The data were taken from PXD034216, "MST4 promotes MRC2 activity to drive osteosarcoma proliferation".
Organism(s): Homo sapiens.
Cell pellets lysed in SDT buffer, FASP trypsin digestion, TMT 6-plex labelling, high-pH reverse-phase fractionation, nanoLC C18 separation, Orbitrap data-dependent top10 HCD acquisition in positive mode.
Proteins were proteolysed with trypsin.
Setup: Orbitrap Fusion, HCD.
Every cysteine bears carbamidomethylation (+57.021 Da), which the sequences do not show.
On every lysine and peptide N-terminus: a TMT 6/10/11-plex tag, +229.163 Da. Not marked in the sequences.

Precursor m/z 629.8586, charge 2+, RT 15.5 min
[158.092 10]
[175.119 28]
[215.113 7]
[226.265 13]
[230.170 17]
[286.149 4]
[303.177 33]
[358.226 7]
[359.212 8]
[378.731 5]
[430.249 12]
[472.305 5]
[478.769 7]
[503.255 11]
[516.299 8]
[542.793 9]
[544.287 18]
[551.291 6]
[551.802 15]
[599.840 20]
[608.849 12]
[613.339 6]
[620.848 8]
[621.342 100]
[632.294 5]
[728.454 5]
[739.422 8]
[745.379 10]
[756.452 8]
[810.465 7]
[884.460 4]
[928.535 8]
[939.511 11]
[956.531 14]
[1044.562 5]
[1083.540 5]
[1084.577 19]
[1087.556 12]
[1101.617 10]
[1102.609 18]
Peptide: QRLEAEAGR (prob. 0.98)
Modifications: only the fixed ones | Formula: C49[13C]4H92N17[15N]O17 | Calculated mass: 1257.6992 Da | Error: +2.7 ppm | Bond coverage: 6 of 8 | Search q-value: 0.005 | Observed mass: 1257.703 Da | Order taken from the database: A5-E6, A7-G8
Interpreted peaks: 621.342 precursor-NH3 2+, 303.177 y3, 175.119 y1, 1084.577 b8, 230.170 intact tag, 956.531 b6, 503.255 y5, 939.511 b6-NH3, 158.092 y1-NH3, 745.379 y7, 542.793 b8 2+, 756.452 b4, 739.422 b4-NH3, 928.535 a6, 620.848 precursor-H2O 2+, 358.226 b1, 215.113 y2-NH3, 478.769 b6 2+, 810.465 b5-NH3, 378.731 b4 2+, 632.294 y6, 728.454 a4, 884.460 y8-NH3, 286.149 y3-NH3